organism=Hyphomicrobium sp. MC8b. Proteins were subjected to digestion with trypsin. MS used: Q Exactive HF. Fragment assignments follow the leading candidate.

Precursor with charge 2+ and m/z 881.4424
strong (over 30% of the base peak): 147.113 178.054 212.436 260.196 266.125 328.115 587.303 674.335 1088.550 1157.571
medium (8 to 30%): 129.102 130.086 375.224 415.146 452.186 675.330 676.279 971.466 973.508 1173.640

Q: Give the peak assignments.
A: 147.113 y1 +K | 260.196 y2 +L | 375.224 y3 +D | 587.303 y5 +PD | 674.335 y6 +S | 1173.640 y11 | 266.125 b3 +AGH | 452.186 b5 +EG | 676.279 b7 +HS | 1088.550 b11 | 129.102 y1-H2O | 130.086 y1-NH3 | 971.466 b10-H2O | 1157.571 b12-H2O | 328.115 internal PDD | 415.146 internal SPDD

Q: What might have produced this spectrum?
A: AGHEGHSISLVSPDDLK (99%)

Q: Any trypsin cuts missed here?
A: Missed sites: 0.